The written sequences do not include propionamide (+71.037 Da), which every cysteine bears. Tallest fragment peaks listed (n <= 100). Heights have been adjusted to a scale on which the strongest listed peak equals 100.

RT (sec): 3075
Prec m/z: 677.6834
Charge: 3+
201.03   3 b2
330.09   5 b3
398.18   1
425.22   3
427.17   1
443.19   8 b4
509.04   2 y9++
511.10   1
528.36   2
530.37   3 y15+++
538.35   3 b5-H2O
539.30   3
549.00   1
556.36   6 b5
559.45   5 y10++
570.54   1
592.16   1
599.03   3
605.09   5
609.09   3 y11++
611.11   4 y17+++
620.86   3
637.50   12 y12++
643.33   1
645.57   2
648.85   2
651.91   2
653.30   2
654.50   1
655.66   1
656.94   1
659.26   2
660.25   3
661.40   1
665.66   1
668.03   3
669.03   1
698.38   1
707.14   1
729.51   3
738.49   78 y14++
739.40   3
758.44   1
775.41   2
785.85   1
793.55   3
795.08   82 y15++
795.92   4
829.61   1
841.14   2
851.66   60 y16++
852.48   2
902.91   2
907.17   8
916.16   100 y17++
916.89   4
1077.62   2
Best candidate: SLELIDSGVTGAINDDQKR (0.99)
Molecular formula: C84H143N25O33 | Matched intensity: 81% | Bond coverage: 8 of 18 | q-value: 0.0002 | Order not shown by the fragments: S1-L2, D6-S7, G11-R19

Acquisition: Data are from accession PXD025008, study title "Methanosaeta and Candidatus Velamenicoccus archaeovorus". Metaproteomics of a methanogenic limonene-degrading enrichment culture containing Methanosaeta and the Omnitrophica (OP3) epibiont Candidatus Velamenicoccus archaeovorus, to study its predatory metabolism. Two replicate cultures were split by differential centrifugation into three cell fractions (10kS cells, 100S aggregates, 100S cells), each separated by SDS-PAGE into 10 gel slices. Sample conditions: run type: fraction series; organism: Methanosaeta and Candidatus Velamenicoccus archaeovorus (enrichment culture); material: cells; medium: methanogenic medium with limonene as carbon source; extract: 10 000 S pellet (10kS cells); fraction: gel slice 04. Enzyme used for proteolysis: trypsin. Spectra from LTQ Orbitrap Velos, fragmentation method CID. Low-resolution MS/MS; allow 0.5 m/z on fragment masses.